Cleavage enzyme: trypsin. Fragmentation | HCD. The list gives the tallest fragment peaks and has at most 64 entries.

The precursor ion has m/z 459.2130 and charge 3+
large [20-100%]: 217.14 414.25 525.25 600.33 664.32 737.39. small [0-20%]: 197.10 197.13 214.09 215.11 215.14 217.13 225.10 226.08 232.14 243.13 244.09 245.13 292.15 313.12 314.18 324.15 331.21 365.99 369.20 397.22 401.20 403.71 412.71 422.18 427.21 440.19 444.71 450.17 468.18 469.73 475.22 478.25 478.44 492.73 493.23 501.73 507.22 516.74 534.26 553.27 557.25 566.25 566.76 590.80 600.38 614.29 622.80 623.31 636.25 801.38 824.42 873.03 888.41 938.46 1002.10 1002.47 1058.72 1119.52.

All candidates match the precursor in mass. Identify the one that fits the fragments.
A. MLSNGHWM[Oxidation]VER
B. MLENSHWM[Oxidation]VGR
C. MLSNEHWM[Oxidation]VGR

Pick B, MLENSHWM[Oxidation]VGR.

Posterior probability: 99%
Assigned peaks:
232.14 y2
331.21 y3
478.25 y4
664.32 y5
801.38 y6
401.20 y6^2
888.41 y7
444.71 y7^2
501.73 y8^2
566.25 y9^2
622.80 y10^2
245.13 b2
215.11 y2-NH3
314.18 y3-NH3
414.25 y4-CH4SO
600.33 y5-CH4SO
737.39 y6-CH4SO
369.20 y6-CH4SO^2
824.42 y7-CH4SO
412.71 y7-CH4SO^2
938.46 y8-CH4SO
469.73 y8-CH4SO^2
492.73 y8-H2O^2
534.26 y9-CH4SO^2
557.25 y9-H2O^2
590.80 y10-CH4SO^2
614.29 y10-NH3^2
217.14 a2
197.10 SH-CO internal
215.14 LE-CO internal
225.10 SH internal
226.08 EN-H2O internal
243.13 LE internal
244.09 EN internal
324.15 HW internal
468.18 ENSH internal
493.23 y8-H2O^2+i
566.76 y9^2+i